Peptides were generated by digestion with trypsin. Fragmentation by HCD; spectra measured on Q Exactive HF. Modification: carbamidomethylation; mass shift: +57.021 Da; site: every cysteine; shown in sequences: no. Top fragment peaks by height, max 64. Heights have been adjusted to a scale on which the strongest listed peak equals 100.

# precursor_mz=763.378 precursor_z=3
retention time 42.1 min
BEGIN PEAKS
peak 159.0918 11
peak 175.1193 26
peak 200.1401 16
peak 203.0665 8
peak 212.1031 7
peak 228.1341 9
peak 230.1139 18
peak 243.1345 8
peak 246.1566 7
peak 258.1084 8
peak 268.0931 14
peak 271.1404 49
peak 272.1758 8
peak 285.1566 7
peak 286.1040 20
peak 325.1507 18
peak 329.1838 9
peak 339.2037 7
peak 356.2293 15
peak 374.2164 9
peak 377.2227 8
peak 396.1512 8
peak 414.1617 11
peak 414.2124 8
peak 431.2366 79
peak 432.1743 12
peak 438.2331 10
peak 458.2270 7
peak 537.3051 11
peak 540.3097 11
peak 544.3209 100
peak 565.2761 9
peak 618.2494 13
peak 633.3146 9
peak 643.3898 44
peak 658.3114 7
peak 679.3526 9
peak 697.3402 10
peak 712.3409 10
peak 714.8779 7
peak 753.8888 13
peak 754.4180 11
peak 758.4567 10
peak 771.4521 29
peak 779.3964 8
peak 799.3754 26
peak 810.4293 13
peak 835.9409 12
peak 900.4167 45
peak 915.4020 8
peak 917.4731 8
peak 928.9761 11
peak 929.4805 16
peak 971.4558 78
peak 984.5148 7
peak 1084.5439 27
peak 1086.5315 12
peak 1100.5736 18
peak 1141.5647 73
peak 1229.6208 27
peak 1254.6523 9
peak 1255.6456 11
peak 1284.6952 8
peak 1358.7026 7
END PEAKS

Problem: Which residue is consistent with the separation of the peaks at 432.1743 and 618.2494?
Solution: Delta = 186.0751; match: tryptophan (W) (residue mass 186.0793).

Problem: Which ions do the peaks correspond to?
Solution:
175.1193	y1
246.1566	y2
374.2164	y3
431.2366	y4
544.3209	y5
643.3898	y6
771.4521	y7
1100.5736	y10
1229.6208	y11
679.3526	y12^2
714.8779	y13^2
779.3964	y14^2
835.9409	y15^2
928.9761	y16^2
203.0665	b2
432.1743	b4
618.2494	b5
414.2124	y4-17
754.4180	y7-17
286.1040	b3-18
414.1617	b4-18
200.1401	internal AK
212.1031	internal TQ-18
228.1341	internal QV
230.1139	internal TQ
243.1345	internal LE
258.1084	internal EQ
329.1838	internal EAK
458.2270	internal EAKE
159.0918	imm. W
929.4805	y16^2 M+1

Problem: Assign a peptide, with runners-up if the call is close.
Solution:
1. DSTQWLEAKEEAEQVLGQAR 0.99

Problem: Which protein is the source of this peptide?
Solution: Dystrophin (DMD, Q5GN48), residues 2570 to 2589 (not unique: other genes encoding it, 4).